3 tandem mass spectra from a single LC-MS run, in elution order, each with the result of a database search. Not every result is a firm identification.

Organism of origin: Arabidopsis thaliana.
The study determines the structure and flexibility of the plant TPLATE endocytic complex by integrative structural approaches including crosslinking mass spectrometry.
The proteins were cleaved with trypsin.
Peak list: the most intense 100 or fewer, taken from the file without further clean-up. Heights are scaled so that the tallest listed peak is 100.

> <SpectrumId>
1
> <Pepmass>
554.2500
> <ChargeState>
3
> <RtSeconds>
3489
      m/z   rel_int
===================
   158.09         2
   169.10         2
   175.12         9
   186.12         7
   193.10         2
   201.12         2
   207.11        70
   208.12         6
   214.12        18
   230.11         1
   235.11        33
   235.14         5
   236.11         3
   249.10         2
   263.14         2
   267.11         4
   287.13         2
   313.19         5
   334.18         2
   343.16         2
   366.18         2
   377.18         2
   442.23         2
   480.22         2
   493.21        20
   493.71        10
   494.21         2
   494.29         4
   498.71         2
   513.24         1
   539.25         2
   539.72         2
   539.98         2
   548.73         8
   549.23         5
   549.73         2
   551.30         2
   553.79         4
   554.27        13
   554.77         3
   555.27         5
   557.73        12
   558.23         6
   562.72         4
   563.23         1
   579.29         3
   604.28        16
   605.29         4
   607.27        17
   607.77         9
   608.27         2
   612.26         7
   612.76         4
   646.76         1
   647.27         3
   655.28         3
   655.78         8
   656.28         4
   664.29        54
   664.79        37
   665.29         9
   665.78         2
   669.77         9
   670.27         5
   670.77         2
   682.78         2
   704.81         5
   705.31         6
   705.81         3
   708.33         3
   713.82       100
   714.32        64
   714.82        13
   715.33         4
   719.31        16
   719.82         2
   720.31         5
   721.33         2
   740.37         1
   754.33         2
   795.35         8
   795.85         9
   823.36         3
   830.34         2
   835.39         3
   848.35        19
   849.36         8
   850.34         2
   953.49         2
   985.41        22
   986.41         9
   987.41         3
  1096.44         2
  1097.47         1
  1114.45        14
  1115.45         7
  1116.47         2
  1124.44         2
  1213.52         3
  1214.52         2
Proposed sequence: AYVNVEHEDGGWER
Match confidence: 99%
Modified residues: none
Calculated mass: 1659.7277 Da
Matched intensity: 87%
Observed mass: 1659.728 Da
Specificity: one end was not made by the enzyme
Residues the ladder does not order: G10-E13
Fragment ions:
- 175.12: y_1
- 604.28: y_5
- 719.31: y_6
- 848.35: y_7
- 985.41: y_8
- 493.21: y_8^2+
- 1114.45: y_9
- 557.73: y_9^2+
- 1213.52: y_10
- 607.27: y_10^2+
- 664.29: y_11^2+
- 713.82: y_12^2+
- 795.35: y_13^2+
- 235.11: b_2
- 334.18: b_3
- 158.09: y_1-NH3
- 287.13: y_2-NH3
- 830.34: y_7-H2O
- 1096.44: y_9-H2O
- 548.73: y_9-H2O^2+
- 655.28: y_11-H2O^2+
- 655.78: y_11-NH3^2+
- 704.81: y_12-H2O^2+
- 705.31: y_12-NH3^2+
- 207.11: a_2
- 186.12: internal VN-CO
- 214.12: internal VN
- 235.14: internal YV-CO
- 249.10: internal EH-H2O
- 263.14: internal YV
- 267.11: internal EH
- 313.19: internal VNV
- 343.16: internal NVE
- 366.18: internal VEH
- 377.18: internal YVN
- 442.23: internal VNVE
- 480.22: internal NVEH
- 208.12: a_2 isotope
- 236.11: b_2 isotope
- 493.71: y_8^2+ isotope
- 494.21: y_8^2+ 2nd isotope
- 549.23: y_9-H2O^2+ isotope
- 549.73: y_9-H2O^2+ 2nd isotope
- 558.23: y_9^2+ isotope
- 605.29: y_5 isotope
- 607.77: y_10^2+ isotope
- 608.27: y_10^2+ 2nd isotope
- 656.28: y_11-NH3^2+ isotope
- 664.79: y_11^2+ isotope
- 665.29: y_11^2+ 2nd isotope
- 705.81: y_12-NH3^2+ isotope
- 714.32: y_12^2+ isotope
- 714.82: y_12^2+ 2nd isotope
- 715.33: y_12^2+ 3rd isotope
- 720.31: y_6 isotope
- 795.85: y_13^2+ isotope
- 849.36: y_7 isotope
- 986.41: y_8 isotope
- 987.41: y_8 2nd isotope
- 1115.45: y_9 isotope
- 1116.47: y_9 2nd isotope
- 1214.52: y_10 isotope

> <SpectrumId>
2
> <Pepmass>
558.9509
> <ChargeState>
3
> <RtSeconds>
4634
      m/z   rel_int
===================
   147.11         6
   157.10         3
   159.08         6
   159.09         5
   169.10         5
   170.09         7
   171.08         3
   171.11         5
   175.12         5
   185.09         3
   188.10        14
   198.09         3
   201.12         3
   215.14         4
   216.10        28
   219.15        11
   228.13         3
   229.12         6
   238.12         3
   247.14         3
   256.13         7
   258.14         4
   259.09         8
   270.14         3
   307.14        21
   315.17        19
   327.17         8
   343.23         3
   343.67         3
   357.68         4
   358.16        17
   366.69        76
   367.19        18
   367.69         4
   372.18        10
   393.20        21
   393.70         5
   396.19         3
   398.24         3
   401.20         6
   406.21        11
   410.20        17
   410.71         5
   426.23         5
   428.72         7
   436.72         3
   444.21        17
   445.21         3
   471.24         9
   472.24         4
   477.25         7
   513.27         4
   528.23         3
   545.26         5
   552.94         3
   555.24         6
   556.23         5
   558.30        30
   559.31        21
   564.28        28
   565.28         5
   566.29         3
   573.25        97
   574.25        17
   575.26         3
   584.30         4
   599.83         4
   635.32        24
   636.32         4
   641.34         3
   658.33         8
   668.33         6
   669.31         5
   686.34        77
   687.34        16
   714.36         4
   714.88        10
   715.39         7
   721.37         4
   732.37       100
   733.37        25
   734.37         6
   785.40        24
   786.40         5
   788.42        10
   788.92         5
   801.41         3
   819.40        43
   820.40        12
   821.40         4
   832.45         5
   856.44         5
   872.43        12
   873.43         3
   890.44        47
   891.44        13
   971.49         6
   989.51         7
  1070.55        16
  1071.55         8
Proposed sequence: (cam)-SAVEEIVASPASAVC(cam)K
Match confidence: 70%
Observed mass: 1673.831 Da
Fragment ions:
- 147.11: y_1
- 307.14: y_2
- 406.21: y_3
- 477.25: y_4
- 564.28: y_5
- 635.32: y_6
- 732.37: y_7
- 366.69: y_7^2+
- 819.40: y_8
- 410.20: y_8^2+
- 890.44: y_9
- 989.51: y_10
- 216.10: b_2
- 315.17: b_3
- 444.21: b_4
- 573.25: b_5
- 686.34: b_6
- 785.40: b_7
- 856.44: b_8
- 714.36: y_7-H2O
- 357.68: y_7-H2O^2+
- 401.20: y_8-H2O^2+
- 872.43: y_9-H2O
- 436.72: y_9-H2O^2+
- 971.49: y_10-H2O
- 721.37: y_14-H2O^2+
- 198.09: b_2-H2O
- 555.24: b_5-H2O
- 668.33: b_6-H2O
- 188.10: a_2
- 545.26: a_5
- 658.33: a_6
- 157.10: internal SP-CO
- 159.08: internal AS
- 169.10: internal PA
- 171.11: internal AV
- 185.09: internal SP
- 201.12: internal VE-CO
- 229.12: internal VE
- 238.12: internal ASP-H2O
- 256.13: internal ASP
- 258.14: internal VAS
- 259.09: internal EE
- 327.17: internal ASPA
- 358.16: internal VEE
- 372.18: internal EEI
- 426.23: internal PASAV
- 471.24: internal VEEI
- 367.19: y_7^2+ isotope
- 410.71: y_8^2+ isotope
- 445.21: b_4 isotope
- 565.28: y_5 isotope
- 566.29: y_5 2nd isotope
- 574.25: b_5 isotope
- 575.26: b_5 2nd isotope
- 636.32: y_6 isotope
- 687.34: b_6 isotope
- 733.37: y_7 isotope
- 786.40: b_7 isotope
- 820.40: y_8 isotope
- 821.40: y_8 2nd isotope
- 891.44: y_9 isotope

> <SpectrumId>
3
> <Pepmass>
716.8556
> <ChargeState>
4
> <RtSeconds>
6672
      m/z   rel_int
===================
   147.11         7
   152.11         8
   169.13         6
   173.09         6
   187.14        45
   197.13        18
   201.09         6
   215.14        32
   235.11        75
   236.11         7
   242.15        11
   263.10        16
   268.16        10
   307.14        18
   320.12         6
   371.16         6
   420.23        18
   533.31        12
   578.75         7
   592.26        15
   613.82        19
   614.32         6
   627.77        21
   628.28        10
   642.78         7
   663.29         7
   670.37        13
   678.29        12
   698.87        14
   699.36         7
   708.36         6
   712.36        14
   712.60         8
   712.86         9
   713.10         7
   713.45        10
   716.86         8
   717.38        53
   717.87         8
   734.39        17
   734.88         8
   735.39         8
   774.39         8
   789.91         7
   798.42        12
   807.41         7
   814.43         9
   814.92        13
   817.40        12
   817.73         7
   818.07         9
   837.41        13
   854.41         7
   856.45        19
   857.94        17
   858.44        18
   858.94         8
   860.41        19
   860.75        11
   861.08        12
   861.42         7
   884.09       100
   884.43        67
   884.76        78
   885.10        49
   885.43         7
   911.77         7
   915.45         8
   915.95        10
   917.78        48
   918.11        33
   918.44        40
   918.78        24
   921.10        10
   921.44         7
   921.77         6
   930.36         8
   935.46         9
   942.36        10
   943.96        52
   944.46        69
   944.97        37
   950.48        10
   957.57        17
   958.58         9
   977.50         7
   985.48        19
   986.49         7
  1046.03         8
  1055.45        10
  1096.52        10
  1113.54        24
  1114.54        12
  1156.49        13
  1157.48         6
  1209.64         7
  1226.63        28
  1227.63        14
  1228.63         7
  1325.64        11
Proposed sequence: unassigned
Observed mass: 2863.393 Da